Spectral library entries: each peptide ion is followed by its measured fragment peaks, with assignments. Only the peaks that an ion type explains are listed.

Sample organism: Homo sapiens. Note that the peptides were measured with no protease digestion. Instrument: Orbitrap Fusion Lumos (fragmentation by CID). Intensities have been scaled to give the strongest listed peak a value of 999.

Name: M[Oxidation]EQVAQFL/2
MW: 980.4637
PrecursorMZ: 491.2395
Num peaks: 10
279.17 676 y2
347.17 16 internal-AQF
405.14 33 b3
407.23 124 y3
461.24 22 y4-NH3
504.21 154 b4
575.24 124 b5
577.33 21 y5
703.31 999 b6
850.38 268 b7
Confidence in the match: very high

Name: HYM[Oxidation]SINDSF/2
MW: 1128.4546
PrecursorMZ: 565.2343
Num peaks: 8
253.12 168 y2
464.18 307 y4-H2O
482.19 438 y4
482.70 999 b8 2+
648.28 595 b5
762.32 160 b6
877.35 411 b7
964.38 816 b8
Confidence in the match: high